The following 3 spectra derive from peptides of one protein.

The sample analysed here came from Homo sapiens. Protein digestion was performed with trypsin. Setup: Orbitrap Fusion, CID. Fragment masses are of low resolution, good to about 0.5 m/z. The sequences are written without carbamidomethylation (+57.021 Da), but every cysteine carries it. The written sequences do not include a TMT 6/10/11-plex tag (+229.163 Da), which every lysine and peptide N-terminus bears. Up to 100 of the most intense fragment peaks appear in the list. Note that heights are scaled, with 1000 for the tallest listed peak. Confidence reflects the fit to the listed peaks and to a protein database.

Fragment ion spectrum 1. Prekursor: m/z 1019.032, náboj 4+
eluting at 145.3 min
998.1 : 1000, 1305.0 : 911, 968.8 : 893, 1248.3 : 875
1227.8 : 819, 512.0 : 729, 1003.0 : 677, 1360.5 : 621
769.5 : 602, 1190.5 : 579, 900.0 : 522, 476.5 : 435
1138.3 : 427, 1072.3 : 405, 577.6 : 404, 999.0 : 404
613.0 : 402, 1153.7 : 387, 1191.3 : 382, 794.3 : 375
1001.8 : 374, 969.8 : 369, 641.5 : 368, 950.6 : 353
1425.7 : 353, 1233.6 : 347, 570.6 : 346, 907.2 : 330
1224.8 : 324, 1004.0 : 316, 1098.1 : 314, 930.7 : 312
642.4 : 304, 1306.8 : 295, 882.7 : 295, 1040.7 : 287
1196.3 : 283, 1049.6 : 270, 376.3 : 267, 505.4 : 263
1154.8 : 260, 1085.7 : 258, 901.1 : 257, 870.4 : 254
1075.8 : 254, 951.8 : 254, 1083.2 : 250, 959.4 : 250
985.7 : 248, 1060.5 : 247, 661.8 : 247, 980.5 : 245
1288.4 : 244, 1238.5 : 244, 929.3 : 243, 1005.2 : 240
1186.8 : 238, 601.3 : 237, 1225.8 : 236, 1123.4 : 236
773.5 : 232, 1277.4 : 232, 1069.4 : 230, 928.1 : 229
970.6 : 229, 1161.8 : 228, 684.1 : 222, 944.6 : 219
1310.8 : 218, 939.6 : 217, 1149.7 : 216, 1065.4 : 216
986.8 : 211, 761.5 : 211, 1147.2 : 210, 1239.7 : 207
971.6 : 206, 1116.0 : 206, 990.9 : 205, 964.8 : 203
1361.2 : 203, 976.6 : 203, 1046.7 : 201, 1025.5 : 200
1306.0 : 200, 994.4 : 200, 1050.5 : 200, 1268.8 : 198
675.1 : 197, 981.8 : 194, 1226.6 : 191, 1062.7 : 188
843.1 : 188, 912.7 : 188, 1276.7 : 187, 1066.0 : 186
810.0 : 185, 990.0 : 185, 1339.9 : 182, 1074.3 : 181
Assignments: 376.3 = y1, 505.4 = y2, 570.6 = b3, 641.5 = b4, 761.5 = y11++, 769.5 = b5, 773.5 = y4, 794.3 = y18+++, 843.1 = y12++, 870.4 = y20+++, 882.7 = b6, 900.0 = y13++, 950.6 = y22+++, 1040.7 = b8, 1049.6 = y6, 1050.5 = y6 isotope, 1138.3 = b19++, 1147.2 = y17++, 1153.7 = b9, 1154.8 = b9 isotope, 1190.5 = y18++ or b30+++, 1224.8 = b10, 1225.8 = b10 isotope, 1233.6 = b31+++, 1248.3 = y19++, 1276.7 = b21++, 1305.0 = y20++, 1425.7 = y22++
Likeliest peptide: NLLAQISALALQLDSEDLHNYSGSQLFEMHEK (prob. 0.99)

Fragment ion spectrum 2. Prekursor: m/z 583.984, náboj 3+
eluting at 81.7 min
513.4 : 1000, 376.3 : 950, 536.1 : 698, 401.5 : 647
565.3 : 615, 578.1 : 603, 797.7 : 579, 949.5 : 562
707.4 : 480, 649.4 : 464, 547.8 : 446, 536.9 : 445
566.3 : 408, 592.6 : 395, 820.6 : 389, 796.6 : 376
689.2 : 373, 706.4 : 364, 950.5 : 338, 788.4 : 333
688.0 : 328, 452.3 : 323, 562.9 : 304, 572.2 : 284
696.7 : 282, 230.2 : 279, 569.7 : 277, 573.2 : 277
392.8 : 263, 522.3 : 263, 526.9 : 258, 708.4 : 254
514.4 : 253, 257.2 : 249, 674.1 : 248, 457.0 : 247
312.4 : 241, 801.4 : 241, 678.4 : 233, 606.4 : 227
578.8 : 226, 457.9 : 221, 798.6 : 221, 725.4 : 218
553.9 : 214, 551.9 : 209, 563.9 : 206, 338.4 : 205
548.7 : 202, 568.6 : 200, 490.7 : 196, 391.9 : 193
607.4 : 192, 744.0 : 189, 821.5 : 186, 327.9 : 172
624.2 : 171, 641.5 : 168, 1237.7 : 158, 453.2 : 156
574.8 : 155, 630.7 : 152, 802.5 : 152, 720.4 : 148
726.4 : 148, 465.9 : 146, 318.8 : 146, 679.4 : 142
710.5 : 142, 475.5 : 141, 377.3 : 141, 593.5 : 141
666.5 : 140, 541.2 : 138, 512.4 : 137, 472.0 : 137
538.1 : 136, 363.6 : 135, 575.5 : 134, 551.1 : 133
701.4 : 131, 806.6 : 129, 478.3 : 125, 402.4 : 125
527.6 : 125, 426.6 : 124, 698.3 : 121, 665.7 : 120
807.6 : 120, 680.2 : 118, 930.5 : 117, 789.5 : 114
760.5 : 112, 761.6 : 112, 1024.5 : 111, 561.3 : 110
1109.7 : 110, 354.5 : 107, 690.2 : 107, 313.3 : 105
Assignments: 376.3 = y1, 377.3 = y1 isotope, 401.5 = y4++, 465.9 = y5++, 475.5 = b6++, 478.3 = b2, 513.4 = y2, 514.4 = y2 isotope, 522.3 = y6++, 578.1 = p-H2O+++, 606.4 = b3, 641.5 = y3, 688.0 = b9++, 707.4 = b4, 708.4 = b4 isotope, 710.5 = y9++, 801.4 = y4, 802.5 = y4 isotope, 820.6 = b5, 821.5 = b5 isotope, 930.5 = y5, 949.5 = b6, 950.5 = b6 isotope, 1237.7 = b8
Likeliest peptide: TFQTLECQHK (prob. 0.99)

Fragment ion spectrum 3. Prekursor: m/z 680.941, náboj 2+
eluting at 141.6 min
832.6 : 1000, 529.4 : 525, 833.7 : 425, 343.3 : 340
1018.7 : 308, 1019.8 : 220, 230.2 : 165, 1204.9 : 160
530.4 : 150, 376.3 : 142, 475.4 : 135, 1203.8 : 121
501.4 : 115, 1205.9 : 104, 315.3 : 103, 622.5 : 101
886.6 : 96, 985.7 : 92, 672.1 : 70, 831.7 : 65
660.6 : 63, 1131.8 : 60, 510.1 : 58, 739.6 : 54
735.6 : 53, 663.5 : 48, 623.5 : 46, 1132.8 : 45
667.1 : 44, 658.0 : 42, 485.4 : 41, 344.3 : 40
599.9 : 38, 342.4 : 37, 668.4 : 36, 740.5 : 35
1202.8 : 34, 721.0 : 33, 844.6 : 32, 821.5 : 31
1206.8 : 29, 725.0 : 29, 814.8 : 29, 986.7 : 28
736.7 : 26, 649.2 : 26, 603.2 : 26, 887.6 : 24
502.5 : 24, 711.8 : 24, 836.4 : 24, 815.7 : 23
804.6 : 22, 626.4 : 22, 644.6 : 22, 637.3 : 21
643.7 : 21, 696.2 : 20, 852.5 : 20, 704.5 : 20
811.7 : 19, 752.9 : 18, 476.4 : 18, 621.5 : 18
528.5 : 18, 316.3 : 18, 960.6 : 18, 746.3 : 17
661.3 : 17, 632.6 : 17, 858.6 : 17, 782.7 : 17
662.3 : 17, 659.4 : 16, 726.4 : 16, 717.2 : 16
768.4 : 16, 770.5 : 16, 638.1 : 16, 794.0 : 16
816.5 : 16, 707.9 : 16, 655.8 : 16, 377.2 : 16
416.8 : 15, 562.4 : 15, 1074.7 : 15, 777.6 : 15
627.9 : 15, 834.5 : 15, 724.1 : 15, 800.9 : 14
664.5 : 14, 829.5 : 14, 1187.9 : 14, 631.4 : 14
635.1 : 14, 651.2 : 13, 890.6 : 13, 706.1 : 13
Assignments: 315.3 = a1, 343.3 = b1, 376.3 = y1, 377.2 = y1 isotope, 475.4 = y2, 476.4 = y2 isotope, 501.4 = a2, 529.4 = b2, 530.4 = b2 isotope, 622.5 = y3, 623.5 = y3 isotope, 626.4 = b3, 672.1 = p-H2O++, 735.6 = y4, 736.7 = y4 isotope, 739.6 = b4, 832.6 = y5, 833.7 = y5 isotope, 886.6 = b5, 887.6 = b5 isotope, 985.7 = b6, 986.7 = b6 isotope, 1018.7 = y6, 1019.8 = y6 isotope
Likeliest peptide: LWPLFVK (prob. 0.99)

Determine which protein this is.
Telomere-associated protein RIF1 (RIF1, Q5UIP0).